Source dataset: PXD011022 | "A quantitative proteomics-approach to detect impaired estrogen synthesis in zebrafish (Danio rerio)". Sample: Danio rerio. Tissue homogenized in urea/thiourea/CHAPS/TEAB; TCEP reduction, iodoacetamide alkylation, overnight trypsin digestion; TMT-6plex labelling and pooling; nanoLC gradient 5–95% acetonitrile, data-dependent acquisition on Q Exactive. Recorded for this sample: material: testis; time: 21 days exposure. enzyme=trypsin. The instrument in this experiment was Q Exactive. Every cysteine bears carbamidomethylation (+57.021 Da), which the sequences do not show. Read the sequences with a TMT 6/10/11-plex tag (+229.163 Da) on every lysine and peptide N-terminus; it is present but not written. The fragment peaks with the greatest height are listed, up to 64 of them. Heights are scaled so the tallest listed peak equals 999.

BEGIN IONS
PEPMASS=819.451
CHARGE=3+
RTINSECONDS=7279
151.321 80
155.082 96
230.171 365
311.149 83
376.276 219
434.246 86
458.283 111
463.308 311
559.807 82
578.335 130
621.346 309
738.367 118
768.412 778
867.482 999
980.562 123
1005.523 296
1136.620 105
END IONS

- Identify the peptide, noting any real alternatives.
  LDYFVLSSALLPGLCDSK, probability 0.99

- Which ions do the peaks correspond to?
  155.08 → internal-PG
230.17 → whole tag
376.28 → y1
458.28 → b2
463.31 → y2
559.81 → y8^2
578.34 → y3
621.35 → b3
738.37 → y4
768.41 → b4
867.48 → b5
980.56 → b6
1005.52 → y7
1136.62 → b8-H2O

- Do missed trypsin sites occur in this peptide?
  Count: 0.

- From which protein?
  DNA repair nuclease APEX1 (apex1, A0MTA1), residues 274 to 291.

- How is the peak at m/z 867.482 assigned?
  Ion: b5. m/z: 867.482. Corresponds to the first 5 residues (LDYFV), charge 1+.